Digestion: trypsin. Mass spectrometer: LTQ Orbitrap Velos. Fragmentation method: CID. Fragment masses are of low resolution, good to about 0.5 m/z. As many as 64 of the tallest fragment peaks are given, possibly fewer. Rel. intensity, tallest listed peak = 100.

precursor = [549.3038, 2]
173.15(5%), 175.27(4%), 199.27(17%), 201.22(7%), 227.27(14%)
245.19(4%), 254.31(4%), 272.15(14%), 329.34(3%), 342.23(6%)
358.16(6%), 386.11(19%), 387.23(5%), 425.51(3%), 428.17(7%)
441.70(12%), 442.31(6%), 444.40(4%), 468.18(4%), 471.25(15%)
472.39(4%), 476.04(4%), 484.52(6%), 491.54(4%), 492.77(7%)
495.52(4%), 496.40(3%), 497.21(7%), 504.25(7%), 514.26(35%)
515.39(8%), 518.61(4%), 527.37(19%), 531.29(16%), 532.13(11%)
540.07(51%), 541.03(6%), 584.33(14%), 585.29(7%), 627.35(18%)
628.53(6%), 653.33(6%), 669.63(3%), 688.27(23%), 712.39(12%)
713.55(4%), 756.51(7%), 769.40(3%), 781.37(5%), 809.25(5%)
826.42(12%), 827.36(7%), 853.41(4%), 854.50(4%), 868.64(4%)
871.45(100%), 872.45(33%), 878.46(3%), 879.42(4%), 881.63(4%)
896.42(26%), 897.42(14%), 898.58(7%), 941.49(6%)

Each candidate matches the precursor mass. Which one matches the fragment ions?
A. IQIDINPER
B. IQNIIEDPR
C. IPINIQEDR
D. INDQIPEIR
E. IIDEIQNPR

E (IIDEIQNPR).

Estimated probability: 99%
Ion assignments: 871.45 = y7; 540.07 = parent-H2O²⁺; 514.26 = y4; 872.45 = y7 M+1; 386.11 = y3; 627.35 = y5; 199.27 = a2; 471.25 = b4; 272.15 = y2; 227.27 = b2; 584.33 = b5; 826.42 = b7; 712.39 = b6; 515.39 = y4 M+1; 756.51 = y6; 497.21 = y4-NH3; 585.29 = b5 M+1; 827.36 = b7 M+1; 492.77 = y8²⁺; 628.53 = y5 M+1; 342.23 = b3; 387.23 = y3 M+1; 472.39 = b4 M+1; 713.55 = b6 M+1; 853.41 = y7-H2O